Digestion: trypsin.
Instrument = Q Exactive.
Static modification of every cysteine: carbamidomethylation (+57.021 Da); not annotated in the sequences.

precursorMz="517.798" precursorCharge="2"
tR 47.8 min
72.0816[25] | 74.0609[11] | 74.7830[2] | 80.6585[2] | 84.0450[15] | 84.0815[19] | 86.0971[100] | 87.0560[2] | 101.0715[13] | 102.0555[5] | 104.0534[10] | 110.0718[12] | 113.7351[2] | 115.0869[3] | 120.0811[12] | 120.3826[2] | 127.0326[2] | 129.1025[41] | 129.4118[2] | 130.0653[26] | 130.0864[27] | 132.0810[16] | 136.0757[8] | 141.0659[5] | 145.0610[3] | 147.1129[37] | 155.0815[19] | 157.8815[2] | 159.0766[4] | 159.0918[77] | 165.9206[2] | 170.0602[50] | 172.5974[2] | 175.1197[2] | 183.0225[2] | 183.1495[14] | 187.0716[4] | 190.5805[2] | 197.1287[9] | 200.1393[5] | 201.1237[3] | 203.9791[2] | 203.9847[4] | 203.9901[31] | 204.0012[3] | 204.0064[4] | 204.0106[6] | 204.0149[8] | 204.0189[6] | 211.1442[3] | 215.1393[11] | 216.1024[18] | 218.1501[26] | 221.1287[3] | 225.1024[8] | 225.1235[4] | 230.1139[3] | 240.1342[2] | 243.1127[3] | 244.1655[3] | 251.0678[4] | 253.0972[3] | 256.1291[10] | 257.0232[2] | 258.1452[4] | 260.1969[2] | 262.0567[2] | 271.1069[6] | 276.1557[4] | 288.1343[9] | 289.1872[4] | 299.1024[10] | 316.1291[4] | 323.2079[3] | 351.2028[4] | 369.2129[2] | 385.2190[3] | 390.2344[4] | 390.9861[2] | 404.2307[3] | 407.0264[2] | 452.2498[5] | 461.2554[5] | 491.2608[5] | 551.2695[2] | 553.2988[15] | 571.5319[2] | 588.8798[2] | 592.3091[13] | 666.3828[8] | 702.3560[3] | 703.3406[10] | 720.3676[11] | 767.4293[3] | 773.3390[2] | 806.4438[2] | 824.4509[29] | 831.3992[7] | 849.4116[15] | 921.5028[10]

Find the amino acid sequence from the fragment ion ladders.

The precursor has m/z 517.798 and charge 2+, which gives a neutral mass of 1033.581 Da.

In the y series, reading runs from the C-terminus and begins at water plus a proton (19.018):
y1 147.1129: +128.0951 = K
y2 218.1501: +71.0372 = A
y3 289.1872: +71.0371 = A
y4 390.2344: +101.0472 = T
y5 553.2988: +163.0644 = Y
y6 666.3828: +113.0840 = L/I
y7 767.4293: +101.0465 = T
y8 824.4509: +57.0216 = G
y9 921.5028: +97.0519 = P
From the last y ion to the whole peptide (MH+): 113.09 = L/I

b ions: N-terminus first, starting mass one proton (1.007):
b2 211.1442: +210.1369 = a gap consistent with L/I + P
b4 369.2129: +158.0687 = a gap consistent with A + S, or G + T

The peptide comes out as LPGTIYTAAK, calculated mass 1033.581 Da. These steps cannot tell L from I.

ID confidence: 0.99
Peak assignments: {"T immonium": 74.06, "K-NH3 immonium": 84.08, "L/I immonium": 86.10, "y1-H2O": 129.10, "y1-NH3": 130.09, "Y immonium": 136.08, "y1": 147.11, "a2": 183.15, "y2-H2O": 200.14, "y2-NH3": 201.12, "b2": 211.14, "y2": 218.15, "internal-PGT": 256.13, "y3": 289.19, "b4-H2O": 351.20, "b4": 369.21, "y4": 390.23, "y9-H2O++": 452.25, "y9++": 461.26, "y5": 553.30, "y6": 666.38, "y7": 767.43, "y8-H2O": 806.44, "y8": 824.45, "y9": 921.50}
Another precursor seems to contribute: WEQTSWAK/2 at m/z 518.25, with b2 316.13, y3 404.23, y4 491.26, y5 592.31, y6 720.37, y7 849.41